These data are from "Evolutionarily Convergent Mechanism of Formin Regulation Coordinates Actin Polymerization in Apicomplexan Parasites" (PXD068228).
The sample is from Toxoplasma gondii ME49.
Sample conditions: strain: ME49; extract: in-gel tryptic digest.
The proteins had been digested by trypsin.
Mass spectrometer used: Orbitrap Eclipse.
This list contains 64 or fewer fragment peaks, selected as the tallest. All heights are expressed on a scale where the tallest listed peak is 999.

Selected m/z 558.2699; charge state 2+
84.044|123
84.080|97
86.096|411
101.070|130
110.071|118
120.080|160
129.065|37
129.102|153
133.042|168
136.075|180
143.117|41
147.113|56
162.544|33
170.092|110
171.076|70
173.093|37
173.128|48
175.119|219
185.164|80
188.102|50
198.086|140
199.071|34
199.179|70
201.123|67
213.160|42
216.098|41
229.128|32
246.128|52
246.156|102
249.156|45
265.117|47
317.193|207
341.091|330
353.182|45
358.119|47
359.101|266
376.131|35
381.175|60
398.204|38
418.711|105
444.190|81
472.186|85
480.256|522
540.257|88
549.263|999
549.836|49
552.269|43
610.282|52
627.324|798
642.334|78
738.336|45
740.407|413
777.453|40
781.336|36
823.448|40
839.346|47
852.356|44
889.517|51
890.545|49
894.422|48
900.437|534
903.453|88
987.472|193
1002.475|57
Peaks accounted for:
175.119,y1
246.156,y2
317.193,y3
480.256,y4
627.324,y5
740.407,y6
900.437,y7
987.472,y8
216.098,b2
376.131,b3
229.128,y2-NH3
198.086,b2-H2O
199.071,b2-NH3
358.119,b3-H2O
359.101,b3-NH3
472.186,b4-NH3
781.336,b6-H2O
101.070,a1
188.102,a2
549.263,precursor-H2O++
84.044,Q-NH3 immonium
86.096,L/I immonium
120.080,F immonium
133.042,C(cam) immonium
136.075,Y immonium
First choice: QSC[Carbamidomethyl]LFYAAR - 0.99
PTMs: carbamidomethylation on C3; Molecular formula: C49H74N14O14S; Precursor mass error: +2.0 ppm; Share of listed intensity explained: 69%; Bond coverage: 8 of 8; Taxon: Toxoplasma gondii; Neutral mass: 1114.525 Da; Order not shown by the fragments: none